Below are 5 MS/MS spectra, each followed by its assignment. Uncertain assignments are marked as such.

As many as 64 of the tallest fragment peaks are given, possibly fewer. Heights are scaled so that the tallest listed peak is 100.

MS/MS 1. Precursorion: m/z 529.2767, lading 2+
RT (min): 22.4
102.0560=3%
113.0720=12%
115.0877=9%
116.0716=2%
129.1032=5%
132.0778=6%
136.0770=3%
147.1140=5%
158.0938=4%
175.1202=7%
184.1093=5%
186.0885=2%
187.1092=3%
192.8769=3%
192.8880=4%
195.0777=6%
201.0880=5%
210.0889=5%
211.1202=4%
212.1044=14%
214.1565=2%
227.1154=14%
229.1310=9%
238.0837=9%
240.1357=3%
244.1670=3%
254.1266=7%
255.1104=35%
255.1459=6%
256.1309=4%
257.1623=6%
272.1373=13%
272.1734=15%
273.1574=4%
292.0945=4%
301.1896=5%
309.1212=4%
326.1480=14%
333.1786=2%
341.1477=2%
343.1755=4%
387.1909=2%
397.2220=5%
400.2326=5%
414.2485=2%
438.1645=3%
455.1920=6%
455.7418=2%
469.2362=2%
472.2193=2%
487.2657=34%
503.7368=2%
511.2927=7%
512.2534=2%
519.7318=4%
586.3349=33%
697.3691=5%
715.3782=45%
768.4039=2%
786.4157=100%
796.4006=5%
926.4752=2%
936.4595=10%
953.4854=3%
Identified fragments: 175.1202 y1 +R; 272.1734 y2 +P; 400.2326 y3 +Q; 487.2657 y4 +S; 586.3349 y5 +V; 715.3782 y6 +E; 786.4157 y7 +A; 272.1373 b2 +NR[Deamidated]; 343.1755 b3 +A; 472.2193 b4 +E; 158.0938 y1-NH3; 255.1459 y2-NH3; 697.3691 y6-H2O; 768.4039 y7-H2O; 926.4752 y8-NH3; 254.1266 b2-H2O; 255.1104 b2-NH3; 326.1480 b3-NH3; 455.1920 b4-NH3; 187.1092 int VS; 201.0880 int AE; 229.1310 int R[Deamidated]A; 387.1909 int AEVS; 102.0560 imm(E)
Peptide candidates:
* NR[Deamidated]AEVSQPR - 99%
Formula: C42H72N16O16 | Calculated monoisotopic mass: 1056.5312 Da | Precursor error: +7.2 ppm | Bonds covered: 7 of 8 | Protein: Ubiquitin-like modifier-activating enzyme 1 (UBA1, P22314) | Protein's organism: Homo sapiens | Neutral mass: 1056.539 Da

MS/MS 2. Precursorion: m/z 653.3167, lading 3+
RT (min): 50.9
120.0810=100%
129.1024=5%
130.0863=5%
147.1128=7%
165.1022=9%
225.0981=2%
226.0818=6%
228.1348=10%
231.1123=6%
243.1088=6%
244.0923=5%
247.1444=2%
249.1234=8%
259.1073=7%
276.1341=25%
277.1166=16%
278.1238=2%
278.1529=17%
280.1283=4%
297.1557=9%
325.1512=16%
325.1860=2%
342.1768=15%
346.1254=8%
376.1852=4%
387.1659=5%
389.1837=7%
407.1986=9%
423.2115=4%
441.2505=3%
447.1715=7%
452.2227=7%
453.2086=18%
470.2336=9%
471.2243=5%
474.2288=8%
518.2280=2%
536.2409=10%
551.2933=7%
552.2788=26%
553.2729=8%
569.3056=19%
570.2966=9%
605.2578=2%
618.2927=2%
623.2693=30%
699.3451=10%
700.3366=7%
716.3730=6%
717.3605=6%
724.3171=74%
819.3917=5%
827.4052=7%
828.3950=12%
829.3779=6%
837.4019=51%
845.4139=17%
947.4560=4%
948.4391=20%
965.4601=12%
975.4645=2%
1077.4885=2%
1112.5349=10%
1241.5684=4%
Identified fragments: 147.1128 y1 +K; 278.1529 y2 +M; 407.1986 y3 +E; 536.2409 y4 +E; 623.2693 y5 +S; 724.3171 y6 +T; 837.4019 y7 +L; 965.4601 y8 +Q; 1112.5349 y9 +F; 1241.5684 y10 +E; 243.1088 b2 +QN; 342.1768 b3 +V; 470.2336 b4 +Q; 569.3056 b5 +V; 716.3730 b6 +F; 845.4139 b7 +E; 129.1024 y1-H2O; 130.0863 y1-NH3; 389.1837 y3-H2O; 518.2280 y4-H2O; 605.2578 y5-H2O; 819.3917 y7-H2O; 947.4560 y8-H2O; 948.4391 y8-NH3; 474.2288 y8-H2O^2; 225.0981 b2-H2O; 226.0818 b2-NH3; 325.1512 b3-NH3; 452.2227 b4-H2O; 453.2086 b4-NH3; 551.2933 b5-H2O; 552.2788 b5-NH3; 699.3451 b6-NH3; 827.4052 b7-H2O; 828.3950 b7-NH3; 975.4645 b8-NH3; 228.1348 int VQ; 247.1444 int VF; 249.1234 int FE-CO; 259.1073 int FE-H2O; 276.1341 int FQ; 277.1166 int FE; 346.1254 int SEE; 376.1852 int VFE; 447.1715 int TSEE; 120.0810 imm(F)
Peptide candidates:
* QNVQVFEFQLTSEEMK isolated at M+1 - 90%
Formula: C86H133N21O29S | Calculated monoisotopic mass: 1955.9299 Da | Bonds covered: 14 of 15 | Neutral mass: 1956.928 Da (M+1 peak)

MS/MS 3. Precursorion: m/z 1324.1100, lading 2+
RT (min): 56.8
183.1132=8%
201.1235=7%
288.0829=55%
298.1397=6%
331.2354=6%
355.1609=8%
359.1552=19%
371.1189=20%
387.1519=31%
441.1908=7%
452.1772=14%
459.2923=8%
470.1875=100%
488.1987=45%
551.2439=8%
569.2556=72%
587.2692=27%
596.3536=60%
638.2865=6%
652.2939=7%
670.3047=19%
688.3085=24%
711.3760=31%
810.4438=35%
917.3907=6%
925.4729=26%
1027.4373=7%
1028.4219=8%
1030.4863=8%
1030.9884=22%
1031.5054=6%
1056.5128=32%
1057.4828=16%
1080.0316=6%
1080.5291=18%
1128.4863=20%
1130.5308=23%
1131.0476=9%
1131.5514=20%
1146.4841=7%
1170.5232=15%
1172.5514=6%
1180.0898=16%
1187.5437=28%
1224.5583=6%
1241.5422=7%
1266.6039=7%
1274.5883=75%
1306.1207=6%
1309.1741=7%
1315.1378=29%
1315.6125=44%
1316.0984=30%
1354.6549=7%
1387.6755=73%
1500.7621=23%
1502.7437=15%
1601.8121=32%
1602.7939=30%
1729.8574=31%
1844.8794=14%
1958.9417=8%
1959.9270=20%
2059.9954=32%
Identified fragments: 331.2354 y3 +IAK; 459.2923 y4 +Q; 596.3536 y5 +H; 711.3760 y6 +D; 810.4438 y7 +V; 925.4729 y8 +D; 1056.5128 y9 +M; 1187.5437 y10 +M; 1274.5883 y11 +S; 1387.6755 y12 +L; 1500.7621 y13 +I; 1601.8121 y14 +T; 1729.8574 y16 +GA; 1844.8794 y17 +D; 1958.9417 y18 +N; 2059.9954 y19 +T; 1030.4863 y19^2; 1080.0316 y20^2 +V; 1130.5308 y21^2 +T; 1180.0898 y22^2 +V; 288.0829 b3 +DGD; 387.1519 b4 +V; 488.1987 b5 +T; 587.2692 b6 +V; 688.3085 b7 +T; 917.3907 b9 +ND; 1146.4841 b12 +GAT; 201.1235 y2-NH3; 1170.5232 y10-NH3; 470.1875 b5-H2O; 569.2556 b6-H2O; 670.3047 b7-H2O; 1027.4373 b11-H2O; 1028.4219 b11-NH3; 1128.4863 b12-H2O; 1241.5422 b13-H2O; 1354.6549 b14-H2O; 359.1552 a4; 1030.9884 y19^2+i; 1080.5291 y20^2+i
Peptide candidates:
* DGDVTVTNDGATILSMMDVDHQIAK isolated at M+1 - 90%
Formula: C109H180N30O42S2 | Calculated monoisotopic mass: 2645.2313 Da | Bonds covered: 19 of 24 | Protein: T-complex protein 1 subunit epsilon (CCT5, P48643) | Protein's organism: Homo sapiens | Neutral mass: 2646.205 Da (M+1 peak)

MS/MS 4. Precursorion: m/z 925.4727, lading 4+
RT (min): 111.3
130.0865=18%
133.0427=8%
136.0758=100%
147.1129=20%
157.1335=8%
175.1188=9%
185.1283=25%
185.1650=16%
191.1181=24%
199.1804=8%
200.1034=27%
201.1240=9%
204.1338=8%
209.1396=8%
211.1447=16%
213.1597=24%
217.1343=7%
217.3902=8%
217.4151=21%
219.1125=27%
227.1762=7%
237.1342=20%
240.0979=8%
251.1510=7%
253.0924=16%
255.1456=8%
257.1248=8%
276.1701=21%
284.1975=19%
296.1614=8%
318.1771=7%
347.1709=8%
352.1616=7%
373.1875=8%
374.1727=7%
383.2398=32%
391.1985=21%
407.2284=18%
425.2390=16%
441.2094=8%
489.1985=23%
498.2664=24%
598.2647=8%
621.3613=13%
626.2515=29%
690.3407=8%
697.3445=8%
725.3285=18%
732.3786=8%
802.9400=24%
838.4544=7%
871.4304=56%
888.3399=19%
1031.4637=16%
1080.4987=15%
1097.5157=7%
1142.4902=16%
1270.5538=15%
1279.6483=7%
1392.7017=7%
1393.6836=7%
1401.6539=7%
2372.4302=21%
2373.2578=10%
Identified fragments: 147.1129 y1 +K; 383.2398 y3 +HV; 498.2664 y4 +D; 871.4304 y7 +PFE; 1031.4637 y8 +C[Carbamidomethyl]; 276.1701 b2 +FK; 391.1985 b3 +D; 690.3407 b6 +LGE; 1080.4987 b9 +ENF; 1279.6483 b11 +KA; 1392.7017 b12 +L; 802.9400 b14^2 +VL; 130.0865 y1-NH3; 1142.4902 y9-NH3; 1270.5538 y10-NH3; 373.1875 b3-H2O; 374.1727 b3-NH3; 157.1335 int AL-CO; 185.1283 int AL; 185.1650 int LV-CO; 191.1181 int AF-CO; 199.1804 int LI-CO; 200.1034 int AQ; 209.1396 int HV-CO; 213.1597 int LV; 219.1125 int AF; 227.1762 int LI; 237.1342 int HV; 253.0924 int DH; 257.1248 int QQ; 284.1975 int ALV; 347.1709 int FAQ; 352.1616 int DHV; 489.1985 int PFED; 725.3285 int PFEDHV; 133.0427 imm(C(cam)); 136.0758 imm(Y)
Peptide candidates:
* FKDLGEENFKALVLIAFAQYLQQC[Carbamidomethyl]PFEDHVK isolated at M+1 - 65%
* FKDLGEENFKALVLIAFAQYLQ[Deamidated]QC[Carbamidomethyl]PFEDHVK - 15%
* FKDLGEENFKALVLIAFAQYLQQ[Deamidated]C[Carbamidomethyl]PFEDHVK - 5%
* other - 15%
Protein: Albumin (ALB, P02768) | Protein's organism: Homo sapiens | Neutral mass: 3697.862 Da (M+1 peak)

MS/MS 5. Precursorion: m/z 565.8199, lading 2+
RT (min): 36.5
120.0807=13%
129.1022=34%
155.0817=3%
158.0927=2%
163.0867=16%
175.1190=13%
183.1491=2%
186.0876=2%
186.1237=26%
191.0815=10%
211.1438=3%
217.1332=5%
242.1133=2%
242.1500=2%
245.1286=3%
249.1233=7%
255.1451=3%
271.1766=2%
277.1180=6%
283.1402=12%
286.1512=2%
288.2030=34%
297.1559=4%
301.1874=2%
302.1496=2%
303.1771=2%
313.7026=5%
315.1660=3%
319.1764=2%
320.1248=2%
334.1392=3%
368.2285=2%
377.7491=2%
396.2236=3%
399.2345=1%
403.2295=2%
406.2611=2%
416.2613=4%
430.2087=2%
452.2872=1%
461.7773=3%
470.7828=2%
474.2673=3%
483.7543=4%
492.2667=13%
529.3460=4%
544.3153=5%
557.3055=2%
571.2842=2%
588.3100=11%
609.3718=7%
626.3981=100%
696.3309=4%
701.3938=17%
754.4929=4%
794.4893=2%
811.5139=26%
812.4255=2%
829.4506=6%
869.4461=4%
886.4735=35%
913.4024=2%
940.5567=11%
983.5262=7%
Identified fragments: 175.1190 y1 +R; 303.1771 y2 +Q; 416.2613 y3 +L; 529.3460 y4 +L; 626.3981 y5 +P; 313.7026 y5^2; 754.4929 y6 +K; 377.7491 y6^2; 811.5139 y7 +G; 406.2611 y7^2; 940.5567 y8 +E; 470.7828 y8^2; 191.0815 b1 +[Carbamyl]-F; 320.1248 b2 +E; 158.0927 y1-NH3; 286.1512 y2-NH3; 399.2345 y3-NH3; 609.3718 y5-NH3; 794.4893 y7-NH3; 461.7773 y8-H2O^2; 163.0867 a1; 557.3055 parent-NH3^2; 183.1491 int PL-CO; 186.1237 int GK; 211.1438 int PL; 242.1500 int LQ; 297.1559 int EGK-H2O; 315.1660 int EGK; 452.2872 int PLLQ; 120.0807 imm(F)
Peptide candidates:
* [Carbamyl]-FEGKPLLQR - 99%
Formula: C51H83N15O14 | Calculated monoisotopic mass: 1129.6244 Da | Precursor error: +0.8 ppm | Bonds covered: 8 of 8 | Protein: BolA-like protein 2 (BOLA2, Q9H3K6) | Protein's organism: Homo sapiens | Neutral mass: 1129.625 Da

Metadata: Taxon: Homo sapiens. The proteins were cleaved with trypsin. Fragmentation technique: HCD.